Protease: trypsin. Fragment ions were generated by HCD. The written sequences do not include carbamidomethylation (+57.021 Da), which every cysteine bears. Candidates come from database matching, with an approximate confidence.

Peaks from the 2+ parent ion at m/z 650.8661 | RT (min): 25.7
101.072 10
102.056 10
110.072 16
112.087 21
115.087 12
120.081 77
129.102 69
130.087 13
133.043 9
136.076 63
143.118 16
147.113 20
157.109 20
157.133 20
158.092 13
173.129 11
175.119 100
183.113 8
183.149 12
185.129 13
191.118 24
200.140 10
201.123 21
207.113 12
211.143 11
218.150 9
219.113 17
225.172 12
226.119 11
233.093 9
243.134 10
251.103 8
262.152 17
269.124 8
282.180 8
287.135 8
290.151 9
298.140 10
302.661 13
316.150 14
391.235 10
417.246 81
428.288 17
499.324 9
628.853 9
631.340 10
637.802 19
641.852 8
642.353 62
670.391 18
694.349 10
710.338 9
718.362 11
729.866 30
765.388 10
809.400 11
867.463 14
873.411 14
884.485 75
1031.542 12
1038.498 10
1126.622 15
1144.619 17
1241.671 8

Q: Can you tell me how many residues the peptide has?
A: 11 amino acid residues.

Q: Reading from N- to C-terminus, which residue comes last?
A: Arginine, R.

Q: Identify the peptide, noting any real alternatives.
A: RLAVTEVDLER
Certainty: 99%

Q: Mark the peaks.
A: 175.119 y1; 417.246 y3; 631.340 y5; 1031.542 y9; 1144.619 y10; 670.391 b6; 884.485 b8; 1126.622 b10; 157.109 y1-H2O; 158.092 y1-NH3; 287.135 y2-NH3; 867.463 b8-NH3; 641.852 p-H2O²⁺; 642.353 p-NH3²⁺; 102.056 immonium E; 112.087 immonium R-NH3